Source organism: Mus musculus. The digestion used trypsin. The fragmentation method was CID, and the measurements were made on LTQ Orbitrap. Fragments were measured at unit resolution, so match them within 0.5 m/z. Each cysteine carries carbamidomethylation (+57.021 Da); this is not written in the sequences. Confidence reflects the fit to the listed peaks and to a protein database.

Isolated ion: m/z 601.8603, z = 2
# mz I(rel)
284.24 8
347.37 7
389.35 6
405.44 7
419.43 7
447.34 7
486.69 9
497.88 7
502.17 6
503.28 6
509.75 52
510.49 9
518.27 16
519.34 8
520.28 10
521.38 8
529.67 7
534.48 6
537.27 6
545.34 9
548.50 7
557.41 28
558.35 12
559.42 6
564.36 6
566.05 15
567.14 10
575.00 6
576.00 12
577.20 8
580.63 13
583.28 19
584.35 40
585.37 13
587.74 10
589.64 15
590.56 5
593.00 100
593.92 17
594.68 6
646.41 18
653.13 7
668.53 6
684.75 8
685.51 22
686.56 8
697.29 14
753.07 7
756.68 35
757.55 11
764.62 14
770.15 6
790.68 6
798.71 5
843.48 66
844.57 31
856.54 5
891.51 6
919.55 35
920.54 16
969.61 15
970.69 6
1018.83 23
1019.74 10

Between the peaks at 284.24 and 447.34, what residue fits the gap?
The two peaks differ by 163.10; this matches tyrosine (Y), residue mass 163.06.

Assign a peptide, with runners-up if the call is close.
#1 IAVYAQPIISK (prob. 99%)

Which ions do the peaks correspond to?
y_3+ 347.37
y_5+ 557.41
y_6+ 685.51
y_7+ 756.68
y_8+ 919.55
y_9++ 509.75
y_10++ 545.34
b_3+ 284.24
b_4+ 447.34
b_5+ 518.27
b_6+ 646.41
b_8+ 856.54
b_9+ 969.61
y_6-NH3+ 668.53
prec-H2O++ 593.00
y_5+ iso1 558.35
y_6+ iso1 686.56
y_7+ iso1 757.55
y_8+ iso1 920.54
b_9+ iso1 970.69

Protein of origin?
Ryanodine receptor 3 (Ryr3, A2AGL3), residues 3193 to 3203.